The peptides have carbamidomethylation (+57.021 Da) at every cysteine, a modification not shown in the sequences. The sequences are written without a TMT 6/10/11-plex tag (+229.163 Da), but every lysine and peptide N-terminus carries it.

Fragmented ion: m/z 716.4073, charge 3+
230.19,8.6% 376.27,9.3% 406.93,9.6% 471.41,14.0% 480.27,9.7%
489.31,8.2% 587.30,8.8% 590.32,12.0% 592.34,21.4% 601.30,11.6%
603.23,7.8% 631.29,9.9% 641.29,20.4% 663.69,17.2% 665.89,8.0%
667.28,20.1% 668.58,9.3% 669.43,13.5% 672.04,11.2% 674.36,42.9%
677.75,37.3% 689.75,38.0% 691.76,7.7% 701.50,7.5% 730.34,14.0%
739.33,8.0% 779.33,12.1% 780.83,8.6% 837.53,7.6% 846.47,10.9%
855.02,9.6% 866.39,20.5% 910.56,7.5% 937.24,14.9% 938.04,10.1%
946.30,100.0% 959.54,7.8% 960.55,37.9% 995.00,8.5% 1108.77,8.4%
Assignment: RKS[+79.9663]ELEFETLK
Reliability: 99%
Formula: C85[13C]12H163N19[15N]3O29P
Precursor error: -0.3 ppm
Source protein: WD repeat-containing protein 44 (WDR44, Q5JSH3)
Location: 260-270
Species: Homo sapiens
Residues the ladder does not order: R1-S3, L5-E6, F7-E8
Peak annotations: b6-H3PO4^2 592.34, y5 866.39, b6^2 641.29, b4-H3PO4^2 or y2-H2O 471.41, b8-H3PO4^2 730.34, b8^2 779.33, y3 590.32, b3-H3PO4^2 406.93, y1 376.27, b9-H3PO4^2 780.83, y7 1108.77, y2 489.31, b7-H3PO4^2 665.89, b10-H3PO4^2 837.53, y4-H2O 701.50, b3 910.56

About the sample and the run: Sample origin: Homo sapiens. The peptides come from proteins digested with trypsin. MS/MS on Orbitrap Fusion Lumos, fragmentation by CID. Fragment tolerance: 0.5 m/z.